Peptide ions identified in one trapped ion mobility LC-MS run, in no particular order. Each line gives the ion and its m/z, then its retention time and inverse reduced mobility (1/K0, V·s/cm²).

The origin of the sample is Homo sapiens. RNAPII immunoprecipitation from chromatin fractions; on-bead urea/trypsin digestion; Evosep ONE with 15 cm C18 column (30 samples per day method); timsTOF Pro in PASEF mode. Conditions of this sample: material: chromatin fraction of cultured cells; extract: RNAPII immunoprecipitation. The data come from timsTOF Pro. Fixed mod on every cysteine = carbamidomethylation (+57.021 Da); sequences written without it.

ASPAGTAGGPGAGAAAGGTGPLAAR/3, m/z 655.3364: 17.0 min, 1/K0 0.937
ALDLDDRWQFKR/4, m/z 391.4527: 23.2 min, 1/K0 0.713
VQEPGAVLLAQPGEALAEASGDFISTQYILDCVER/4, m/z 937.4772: 42.9 min, 1/K0 1.129
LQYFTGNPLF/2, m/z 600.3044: 41.9 min, 1/K0 0.878
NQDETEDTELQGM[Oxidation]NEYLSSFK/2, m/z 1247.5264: 27.4 min, 1/K0 1.250
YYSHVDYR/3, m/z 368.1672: 10.5 min, 1/K0 0.733
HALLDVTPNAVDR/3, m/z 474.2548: 21.1 min, 1/K0 0.807
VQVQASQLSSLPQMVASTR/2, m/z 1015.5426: 32.0 min, 1/K0 1.176
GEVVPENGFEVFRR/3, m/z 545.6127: 26.3 min, 1/K0 0.796
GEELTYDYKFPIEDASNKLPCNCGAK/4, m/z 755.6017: 27.2 min, 1/K0 0.874
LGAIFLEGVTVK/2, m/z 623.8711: 34.6 min, 1/K0 0.918
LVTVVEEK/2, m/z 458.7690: 14.8 min, 1/K0 0.788
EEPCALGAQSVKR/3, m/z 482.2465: 11.9 min, 1/K0 0.794
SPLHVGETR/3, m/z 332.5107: 9.4 min, 1/K0 0.683
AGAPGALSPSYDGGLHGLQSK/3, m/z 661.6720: 21.4 min, 1/K0 0.932
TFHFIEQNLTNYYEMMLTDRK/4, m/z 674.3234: 39.0 min, 1/K0 0.879
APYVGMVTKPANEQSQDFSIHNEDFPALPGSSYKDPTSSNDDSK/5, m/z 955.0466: 28.3 min, 1/K0 1.050
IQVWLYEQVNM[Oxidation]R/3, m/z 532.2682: 31.0 min, 1/K0 0.805
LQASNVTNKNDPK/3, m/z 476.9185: 6.9 min, 1/K0 0.773
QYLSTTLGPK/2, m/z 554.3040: 19.0 min, 1/K0 0.872
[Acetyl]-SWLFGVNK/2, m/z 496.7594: 42.2 min, 1/K0 0.807
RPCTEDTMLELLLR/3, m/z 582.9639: 38.3 min, 1/K0 0.813
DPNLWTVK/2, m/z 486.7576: 25.1 min, 1/K0 0.800
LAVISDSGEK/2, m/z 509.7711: 14.6 min, 1/K0 0.807
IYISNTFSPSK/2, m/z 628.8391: 22.4 min, 1/K0 0.904
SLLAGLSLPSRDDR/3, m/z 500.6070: 28.4 min, 1/K0 0.757
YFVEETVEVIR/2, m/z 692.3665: 29.1 min, 1/K0 0.968
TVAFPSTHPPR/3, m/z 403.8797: 15.1 min, 1/K0 0.732
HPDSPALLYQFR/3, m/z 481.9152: 26.3 min, 1/K0 0.804
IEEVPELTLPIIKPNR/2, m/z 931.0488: 34.4 min, 1/K0 1.149
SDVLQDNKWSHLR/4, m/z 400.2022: 18.3 min, 1/K0 0.715
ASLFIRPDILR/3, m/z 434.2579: 30.1 min, 1/K0 0.766
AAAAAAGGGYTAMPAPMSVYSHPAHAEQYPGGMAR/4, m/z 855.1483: 24.1 min, 1/K0 1.014
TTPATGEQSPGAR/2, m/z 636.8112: 6.8 min, 1/K0 0.862
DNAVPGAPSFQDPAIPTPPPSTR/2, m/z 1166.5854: 30.2 min, 1/K0 1.203
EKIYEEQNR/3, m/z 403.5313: 7.4 min, 1/K0 0.717
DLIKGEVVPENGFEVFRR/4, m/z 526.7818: 29.7 min, 1/K0 0.836
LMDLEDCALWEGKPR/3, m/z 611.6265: 29.6 min, 1/K0 0.871
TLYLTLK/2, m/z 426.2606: 25.7 min, 1/K0 0.775
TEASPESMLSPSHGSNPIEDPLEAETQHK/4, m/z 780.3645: 26.7 min, 1/K0 0.948
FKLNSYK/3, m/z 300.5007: 13.1 min, 1/K0 0.667
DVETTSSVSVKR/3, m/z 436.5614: 9.9 min, 1/K0 0.747
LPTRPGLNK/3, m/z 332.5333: 10.4 min, 1/K0 0.684
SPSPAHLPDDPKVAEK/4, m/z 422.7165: 12.9 min, 1/K0 0.767
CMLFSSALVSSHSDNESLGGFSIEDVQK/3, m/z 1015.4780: 36.7 min, 1/K0 1.052
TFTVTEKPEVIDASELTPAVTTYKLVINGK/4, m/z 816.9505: 36.2 min, 1/K0 1.043
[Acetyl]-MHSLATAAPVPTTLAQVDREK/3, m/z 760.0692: 29.1 min, 1/K0 1.046
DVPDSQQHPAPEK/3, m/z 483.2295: 7.5 min, 1/K0 0.779
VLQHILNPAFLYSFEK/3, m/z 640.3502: 37.5 min, 1/K0 0.829
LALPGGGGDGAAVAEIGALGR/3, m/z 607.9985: 33.8 min, 1/K0 0.907
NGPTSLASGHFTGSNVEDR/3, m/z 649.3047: 17.1 min, 1/K0 0.818
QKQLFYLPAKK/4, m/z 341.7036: 17.3 min, 1/K0 0.695
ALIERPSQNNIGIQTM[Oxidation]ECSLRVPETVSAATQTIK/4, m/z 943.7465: 28.7 min, 1/K0 1.110
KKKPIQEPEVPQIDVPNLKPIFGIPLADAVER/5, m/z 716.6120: 37.3 min, 1/K0 0.916
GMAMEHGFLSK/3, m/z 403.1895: 18.8 min, 1/K0 0.720
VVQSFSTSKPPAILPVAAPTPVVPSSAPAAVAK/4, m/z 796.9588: 33.0 min, 1/K0 1.080
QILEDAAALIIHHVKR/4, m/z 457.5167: 32.5 min, 1/K0 0.754
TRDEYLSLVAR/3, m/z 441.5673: 22.2 min, 1/K0 0.742
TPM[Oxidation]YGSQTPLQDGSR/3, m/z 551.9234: 15.2 min, 1/K0 0.749
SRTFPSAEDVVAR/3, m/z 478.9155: 17.9 min, 1/K0 0.736
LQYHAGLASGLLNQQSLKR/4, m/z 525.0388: 23.1 min, 1/K0 0.797
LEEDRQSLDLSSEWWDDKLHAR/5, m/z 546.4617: 27.9 min, 1/K0 0.820
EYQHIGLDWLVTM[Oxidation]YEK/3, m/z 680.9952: 36.7 min, 1/K0 0.912
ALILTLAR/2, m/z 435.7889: 29.1 min, 1/K0 0.806
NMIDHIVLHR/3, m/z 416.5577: 21.2 min, 1/K0 0.702
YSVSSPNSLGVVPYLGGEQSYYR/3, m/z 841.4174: 34.4 min, 1/K0 1.041
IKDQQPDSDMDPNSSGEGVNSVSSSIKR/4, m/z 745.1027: 15.8 min, 1/K0 0.930
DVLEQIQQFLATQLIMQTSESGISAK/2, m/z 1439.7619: 43.0 min, 1/K0 1.389